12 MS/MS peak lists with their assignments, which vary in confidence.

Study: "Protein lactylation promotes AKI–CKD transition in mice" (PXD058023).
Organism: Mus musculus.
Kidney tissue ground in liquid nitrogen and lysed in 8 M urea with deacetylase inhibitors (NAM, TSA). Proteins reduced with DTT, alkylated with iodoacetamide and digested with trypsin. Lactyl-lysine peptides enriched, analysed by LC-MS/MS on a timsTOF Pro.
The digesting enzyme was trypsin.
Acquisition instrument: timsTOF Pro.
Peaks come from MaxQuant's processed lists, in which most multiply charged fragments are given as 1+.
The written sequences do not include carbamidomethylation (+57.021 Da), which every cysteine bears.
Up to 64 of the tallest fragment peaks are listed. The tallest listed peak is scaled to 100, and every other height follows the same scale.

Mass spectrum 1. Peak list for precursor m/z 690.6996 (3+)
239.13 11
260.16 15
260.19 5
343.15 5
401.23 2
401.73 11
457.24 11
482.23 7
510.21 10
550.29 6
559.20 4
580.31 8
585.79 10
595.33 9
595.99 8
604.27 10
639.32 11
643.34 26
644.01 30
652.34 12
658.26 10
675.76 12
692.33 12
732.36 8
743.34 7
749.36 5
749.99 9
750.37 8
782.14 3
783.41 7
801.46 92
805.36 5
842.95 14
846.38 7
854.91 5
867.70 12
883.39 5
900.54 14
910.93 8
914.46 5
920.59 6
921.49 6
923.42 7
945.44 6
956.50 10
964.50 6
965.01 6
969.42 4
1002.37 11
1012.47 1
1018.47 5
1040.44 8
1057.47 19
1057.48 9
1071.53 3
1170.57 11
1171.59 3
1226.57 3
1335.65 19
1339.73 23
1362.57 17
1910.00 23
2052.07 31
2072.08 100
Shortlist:
#1 KQEEADVIQEVLEKHFK [85%]
#2 something unlisted [15%]
Modified residues: none; Formula: C92H148N24O30; Intensity explained: 19%; Stretches of unproven order: K1-E3, E4-I8, Q9-E10, L12-K17
Ions assigned: 401.23 -> y6^2, 457.24 -> b8^2, 585.79 -> b10^2, 801.46 -> y6, 842.95 -> y14^2, 900.54 -> y7, 1170.57 -> b10

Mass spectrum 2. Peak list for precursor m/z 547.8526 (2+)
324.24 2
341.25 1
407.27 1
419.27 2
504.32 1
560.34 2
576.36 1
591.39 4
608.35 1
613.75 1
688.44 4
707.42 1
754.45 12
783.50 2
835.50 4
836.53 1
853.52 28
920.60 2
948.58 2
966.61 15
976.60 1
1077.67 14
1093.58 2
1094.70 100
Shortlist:
#1 KLVYAIFLK [99%]
Modified residues: none; Formula: C56H91N11O11; Intensity explained: 86%; Stretches of unproven order: A5-I6
Ions assigned: 341.25 -> b3, 407.27 -> y3, 504.32 -> b4, 591.39 -> y5, 688.44 -> b6, 754.45 -> y6, 835.50 -> b7, 853.52 -> y7, 920.60 -> a8, 948.58 -> b8, 966.61 -> y8, 1094.70 -> precursor

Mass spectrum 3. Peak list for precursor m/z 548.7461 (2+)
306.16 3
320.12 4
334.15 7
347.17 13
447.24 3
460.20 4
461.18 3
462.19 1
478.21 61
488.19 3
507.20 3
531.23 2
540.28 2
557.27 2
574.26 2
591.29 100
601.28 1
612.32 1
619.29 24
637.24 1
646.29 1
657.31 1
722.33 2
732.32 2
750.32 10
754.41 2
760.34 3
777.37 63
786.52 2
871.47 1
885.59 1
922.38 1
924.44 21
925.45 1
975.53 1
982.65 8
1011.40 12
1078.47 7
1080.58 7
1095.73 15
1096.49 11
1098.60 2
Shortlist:
#1 GDFWLMGDR [99%]
Modified residues: none; Formula: C49H69N13O14S; Intensity explained: 82%; Stretches of unproven order: G1-D2, G7-D8
Ions assigned: 306.16 -> FW-28 internal, 320.12 -> b3, 334.15 -> FW internal, 347.17 -> y3, 447.24 -> FWL internal, 460.20 -> y4-18, 461.18 -> y4-17, 478.21 -> y4, 488.19 -> b4-18, 574.26 -> y5-17, 591.29 -> y5, 601.28 -> b5-18, 619.29 -> b5, 722.33 -> a6, 732.32 -> b6-18, 750.32 -> b6, 760.34 -> y6-17, 777.37 -> y6, 922.38 -> b8, 924.44 -> y7, 1096.49 -> precursor

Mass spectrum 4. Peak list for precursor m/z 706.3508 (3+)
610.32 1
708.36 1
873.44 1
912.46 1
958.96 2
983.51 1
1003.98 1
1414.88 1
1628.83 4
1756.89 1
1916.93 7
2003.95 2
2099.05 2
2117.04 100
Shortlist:
#1 LSCQYVFHVAWHSQINK [90%]
Modified residues: only the fixed ones; Formula: C97H141N27O25S; Intensity explained: 95%; Stretches of unproven order: Y5-F7, H8-V9, W11-K17
Ions assigned: 610.32 -> y10^2, 912.46 -> y7, 958.96 -> y15^2, 983.51 -> y8, 1628.83 -> y13, 1756.89 -> y14, 1916.93 -> y15, 2003.95 -> y16, 2117.04 -> precursor

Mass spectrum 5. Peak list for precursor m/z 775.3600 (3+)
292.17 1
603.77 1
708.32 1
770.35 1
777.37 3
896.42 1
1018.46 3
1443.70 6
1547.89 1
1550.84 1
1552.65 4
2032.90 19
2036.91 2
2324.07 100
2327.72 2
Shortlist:
#1 YKPVCNQVECHPYLNQM(ox)K [60%]
#2 something unlisted [40%]
Ions assigned: 292.17 -> b2, 603.77 -> y9^2, 708.32 -> b11^2, 2032.90 -> y16, 2324.07 -> precursor

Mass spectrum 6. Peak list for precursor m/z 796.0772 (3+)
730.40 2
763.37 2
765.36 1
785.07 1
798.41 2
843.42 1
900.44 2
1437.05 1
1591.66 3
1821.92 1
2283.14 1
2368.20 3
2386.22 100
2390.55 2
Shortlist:
#1 LTVNHHLLFTFYHISCQQK [60%]
#2 something unlisted [40%]
Ions assigned: 763.37 -> y6, 900.44 -> y7, 1821.92 -> y14, 2386.22 -> precursor

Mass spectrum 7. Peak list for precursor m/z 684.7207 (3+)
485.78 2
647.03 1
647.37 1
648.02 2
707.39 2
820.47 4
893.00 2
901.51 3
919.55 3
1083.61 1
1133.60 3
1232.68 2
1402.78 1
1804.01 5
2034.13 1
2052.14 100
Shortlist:
#1 IHQVELIHYVLGPQHLR [90%]
Modified residues: none; Formula: C95H150N28O23; Intensity explained: 92%; Stretches of unproven order: Q3-H8, P13-R17
Ions assigned: 485.78 -> b8^2, 647.03 -> y16^3, 707.39 -> y6, 820.47 -> y7, 893.00 -> y15-17^2, 901.51 -> y15^2, 919.55 -> y8, 1133.60 -> b9, 1232.68 -> b10, 1402.78 -> b12, 2052.14 -> precursor

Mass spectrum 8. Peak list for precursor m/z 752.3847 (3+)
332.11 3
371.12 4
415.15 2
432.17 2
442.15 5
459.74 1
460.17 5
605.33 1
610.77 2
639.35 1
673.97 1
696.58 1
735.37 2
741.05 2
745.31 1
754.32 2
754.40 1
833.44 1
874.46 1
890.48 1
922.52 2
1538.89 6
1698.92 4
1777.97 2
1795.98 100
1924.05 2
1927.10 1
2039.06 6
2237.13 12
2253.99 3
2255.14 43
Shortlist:
#1 ESDGAPCGPVLHIVVVGFHHK [90%]
Modified residues: only the fixed ones; Formula: C101H155N29O28S; Intensity explained: 83%; Stretches of unproven order: E1-S2, G4-A5, G8-H12, V14-K21
Ions assigned: 332.11 -> b3, 371.12 -> b4-18, 432.17 -> a5, 442.15 -> b5-18, 460.17 -> b5, 610.77 -> b12^2, 922.52 -> y8, 1538.89 -> y14, 1698.92 -> y15, 1795.98 -> y16, 1924.05 -> y18, 2039.06 -> y19, 2255.14 -> precursor

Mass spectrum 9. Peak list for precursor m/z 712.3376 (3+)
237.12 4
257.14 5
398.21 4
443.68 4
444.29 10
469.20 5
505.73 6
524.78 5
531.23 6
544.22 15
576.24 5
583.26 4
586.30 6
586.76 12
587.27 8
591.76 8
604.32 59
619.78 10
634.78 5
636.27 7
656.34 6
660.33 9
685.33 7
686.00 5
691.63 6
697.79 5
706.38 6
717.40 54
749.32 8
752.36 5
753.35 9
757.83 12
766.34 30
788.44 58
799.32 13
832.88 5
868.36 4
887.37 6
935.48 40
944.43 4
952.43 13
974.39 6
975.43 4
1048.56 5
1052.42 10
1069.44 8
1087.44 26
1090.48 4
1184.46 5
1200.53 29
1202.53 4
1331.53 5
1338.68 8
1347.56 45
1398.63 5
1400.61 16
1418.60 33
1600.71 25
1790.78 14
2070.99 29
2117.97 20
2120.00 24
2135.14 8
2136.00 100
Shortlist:
#1 FHSTYYSSNLM(ox)AICVLGR [99%]
Modified residues: oxidation on M11; Formula: C94H143N25O28S2; Intensity explained: 56%; Stretches of unproven order: F1-Y5, Y6-S7, S8-N9, G17-R18
Ions assigned: 257.14 -> a2, 443.68 -> b7^2, 444.29 -> y4, 524.78 -> y9^2, 544.22 -> b9^2, 591.76 -> b10-18^2, 604.32 -> y5, 636.27 -> b5, 660.33 -> y12-17^2, 717.40 -> y6, 757.83 -> b13-17^2, 766.34 -> b13^2, 788.44 -> y7, 868.36 -> b7-18, 887.37 -> b15-17^2, 935.48 -> y8, 952.43 -> b16^2, 1048.56 -> y9, 1069.44 -> b9-18, 1087.44 -> b9, 1200.53 -> b10, 1347.56 -> b11, 1400.61 -> b12-18, 1418.60 -> b12, 1790.78 -> b15

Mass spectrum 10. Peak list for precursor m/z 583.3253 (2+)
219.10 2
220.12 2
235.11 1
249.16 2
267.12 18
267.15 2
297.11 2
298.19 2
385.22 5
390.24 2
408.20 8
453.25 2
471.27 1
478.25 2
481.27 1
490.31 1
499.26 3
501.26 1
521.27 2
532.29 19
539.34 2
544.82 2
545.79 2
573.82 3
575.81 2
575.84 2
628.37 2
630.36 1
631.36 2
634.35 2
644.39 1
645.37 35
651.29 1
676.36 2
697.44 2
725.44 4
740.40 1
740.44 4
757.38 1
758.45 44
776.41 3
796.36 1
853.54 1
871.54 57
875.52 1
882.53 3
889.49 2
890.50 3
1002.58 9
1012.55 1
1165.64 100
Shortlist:
#1 YMIILFTHK [99%]
Modified residues: none; Formula: C57H88N12O12S; Intensity explained: 83%; Stretches of unproven order: T7-K9
Ions assigned: 267.12 -> a2, 267.15 -> y2-17, 385.22 -> y3, 408.20 -> b3, 499.26 -> LFTH internal, 501.26 -> b8-18^2, 521.27 -> b4, 532.29 -> y4, 634.35 -> b5, 645.37 -> y5, 740.44 -> y6-18, 758.45 -> y6, 853.54 -> y7-18, 871.54 -> y7, 1002.58 -> y8, 1165.64 -> precursor

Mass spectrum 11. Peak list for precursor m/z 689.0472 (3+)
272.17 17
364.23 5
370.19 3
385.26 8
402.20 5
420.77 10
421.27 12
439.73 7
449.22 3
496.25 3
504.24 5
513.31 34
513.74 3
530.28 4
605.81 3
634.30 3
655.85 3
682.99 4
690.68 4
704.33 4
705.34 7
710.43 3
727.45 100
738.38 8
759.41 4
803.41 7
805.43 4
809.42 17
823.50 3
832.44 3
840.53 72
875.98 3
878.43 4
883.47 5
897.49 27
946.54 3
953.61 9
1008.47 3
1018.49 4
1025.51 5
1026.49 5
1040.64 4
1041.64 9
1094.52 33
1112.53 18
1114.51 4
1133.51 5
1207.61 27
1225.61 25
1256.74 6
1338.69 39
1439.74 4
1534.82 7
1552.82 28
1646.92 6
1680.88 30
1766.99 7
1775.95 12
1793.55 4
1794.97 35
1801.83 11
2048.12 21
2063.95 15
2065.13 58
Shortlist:
#1 MHRARVSQVCLLAGTLPR [90%]
Modified residues: only the fixed ones; Formula: C87H153N31O23S2; Intensity explained: 52%; Stretches of unproven order: M1-A4, R5-C10, L12-T15, P17-R18
Ions assigned: 272.17 -> y2, 364.23 -> y7^2, 385.26 -> y3, 420.77 -> y8^2, 496.25 -> b4, 710.43 -> y7-17, 727.45 -> y7, 823.50 -> y8-17, 832.44 -> b15-17^2, 840.53 -> y8, 897.49 -> b16^2, 1207.61 -> b10-18, 1225.61 -> b10, 1338.69 -> b11, 1680.88 -> b15, 1775.95 -> b16-18, 2065.13 -> precursor

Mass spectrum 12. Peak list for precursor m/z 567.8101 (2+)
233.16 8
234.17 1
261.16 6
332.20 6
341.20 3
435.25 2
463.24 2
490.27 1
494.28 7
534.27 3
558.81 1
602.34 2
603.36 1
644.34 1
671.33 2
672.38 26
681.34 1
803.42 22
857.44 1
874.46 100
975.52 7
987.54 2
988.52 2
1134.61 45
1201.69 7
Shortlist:
#1 FIAMALFHGK [99%]
Modified residues: none; Formula: C55H83N13O11S; Intensity explained: 90%; Stretches of unproven order: L6-F7, H8-K10
Ions assigned: 233.16 -> a2, 261.16 -> b2, 332.20 -> b3, 341.20 -> y3, 435.25 -> a4, 463.24 -> b4, 494.28 -> y9^2, 534.27 -> b5, 558.81 -> precursor-18^2, 672.38 -> y6, 803.42 -> y7, 857.44 -> y8-17, 874.46 -> y8, 987.54 -> y9, 1134.61 -> precursor